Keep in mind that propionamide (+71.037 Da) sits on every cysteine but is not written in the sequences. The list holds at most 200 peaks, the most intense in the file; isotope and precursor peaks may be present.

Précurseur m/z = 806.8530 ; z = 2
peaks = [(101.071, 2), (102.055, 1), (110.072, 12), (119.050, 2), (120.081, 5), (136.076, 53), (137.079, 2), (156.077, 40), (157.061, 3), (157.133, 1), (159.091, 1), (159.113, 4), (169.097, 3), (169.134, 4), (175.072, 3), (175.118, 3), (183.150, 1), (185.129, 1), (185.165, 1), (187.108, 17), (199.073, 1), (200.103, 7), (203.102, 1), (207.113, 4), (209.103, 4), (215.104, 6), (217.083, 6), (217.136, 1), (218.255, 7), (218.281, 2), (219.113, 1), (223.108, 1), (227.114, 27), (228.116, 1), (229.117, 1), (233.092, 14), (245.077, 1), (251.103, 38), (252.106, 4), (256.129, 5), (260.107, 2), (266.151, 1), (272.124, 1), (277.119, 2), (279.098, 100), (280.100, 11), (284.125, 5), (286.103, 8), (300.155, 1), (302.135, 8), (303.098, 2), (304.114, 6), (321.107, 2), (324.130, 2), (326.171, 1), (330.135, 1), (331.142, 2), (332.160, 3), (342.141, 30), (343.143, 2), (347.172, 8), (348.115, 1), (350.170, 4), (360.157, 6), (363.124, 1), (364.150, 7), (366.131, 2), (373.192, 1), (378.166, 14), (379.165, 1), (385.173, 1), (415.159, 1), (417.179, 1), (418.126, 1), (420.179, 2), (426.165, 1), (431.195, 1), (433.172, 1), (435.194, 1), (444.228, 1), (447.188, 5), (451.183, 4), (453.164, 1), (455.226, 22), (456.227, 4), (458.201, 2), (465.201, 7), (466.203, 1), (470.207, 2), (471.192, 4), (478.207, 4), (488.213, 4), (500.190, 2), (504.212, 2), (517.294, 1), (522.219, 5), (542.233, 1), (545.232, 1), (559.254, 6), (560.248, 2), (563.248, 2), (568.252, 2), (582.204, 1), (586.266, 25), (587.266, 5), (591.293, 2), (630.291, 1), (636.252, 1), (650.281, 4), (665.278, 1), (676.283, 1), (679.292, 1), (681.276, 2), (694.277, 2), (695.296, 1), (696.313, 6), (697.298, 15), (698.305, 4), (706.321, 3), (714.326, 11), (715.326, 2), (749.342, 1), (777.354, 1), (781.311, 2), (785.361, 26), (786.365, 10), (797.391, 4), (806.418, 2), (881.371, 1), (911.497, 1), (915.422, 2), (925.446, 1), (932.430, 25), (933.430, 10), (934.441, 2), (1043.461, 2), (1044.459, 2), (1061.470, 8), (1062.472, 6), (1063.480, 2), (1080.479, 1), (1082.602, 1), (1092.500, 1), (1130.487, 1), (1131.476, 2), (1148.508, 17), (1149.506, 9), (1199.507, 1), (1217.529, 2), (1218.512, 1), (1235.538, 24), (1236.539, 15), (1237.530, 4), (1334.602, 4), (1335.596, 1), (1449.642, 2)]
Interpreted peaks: {"101.071": "imm. Q", "102.055": "imm. E", "110.072": "imm. H", "120.081": "imm. F", "136.076": "imm. Y", "137.079": "imm. Y isotope", "156.077": "y1", "157.061": "int. SS-H2O", "159.113": "int. VS-CO", "169.097": "int. VS-H2O", "175.072": "int. SS", "187.108": "int. VS", "199.073": "int. SE-H2O", "200.103": "int. AQ", "209.103": "y2-H2O", "215.104": "int. DV", "217.083": "int. SE", "219.113": "int. FA", "227.114": "y2", "228.116": "y2 isotope", "229.117": "int. LD", "251.103": "a2", "252.106": "a2 isotope", "260.107": "int. QM", "277.119": "int. EF", "279.098": "b2", "280.100": "b2 isotope", "284.125": "int. DVS-H2O", "286.103": "int. SSE-H2O", "300.155": "int. LDA", "302.135": "int. DVS", "304.114": "int. SSE", "324.130": "y3-H2O", "331.142": "int. AQM", "342.141": "y3", "343.143": "y3 isotope", "347.172": "int. FAQ", "350.170": "a3", "360.157": "b3-H2O", "364.150": "int. SEF", "373.192": "int. QML", "378.166": "b3", "431.195": "int. MLDA", "444.228": "int. AQML", "447.188": "b4-H2O", "451.183": "int. SSEF", "455.226": "y4", "456.227": "y4 isotope", "458.201": "y8-NH3++", "465.201": "b4", "466.203": "b4 isotope", "568.252": "y5-H2O", "586.266": "y5", "587.266": "y5 isotope", "681.276": "b6", "696.313": "y6-H2O", "697.298": "y6-NH3", "698.305": "y6-NH3 isotope", "714.326": "y6", "715.326": "y6 isotope", "785.361": "y7", "786.365": "y7 isotope", "881.371": "b8-H2O", "932.430": "y8", "933.430": "y8 isotope", "934.441": "y8 2nd isotope", "1043.461": "y9-H2O", "1044.459": "y9-H2O isotope", "1061.470": "y9", "1062.472": "y9 isotope", "1063.480": "y9 2nd isotope", "1130.487": "y10-H2O", "1131.476": "y10-NH3", "1148.508": "y10", "1149.506": "y10 isotope", "1217.529": "y11-H2O", "1218.512": "y11-NH3", "1235.538": "y11", "1236.539": "y11 isotope", "1334.602": "y12", "1335.596": "y12 isotope", "1449.642": "y13"}
Assignment: YDVSSEFAQMLDAH
Estimated probability: 0.99
Calculated mass: 1611.6875 Da
Explained intensity: 83%
Backbone bonds with an ion: 13 of 13
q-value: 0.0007
Measured neutral mass: 1611.691 Da
Residues the ladder does not order: none

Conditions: Digest: trypsin. The instrument in this experiment was Q Exactive.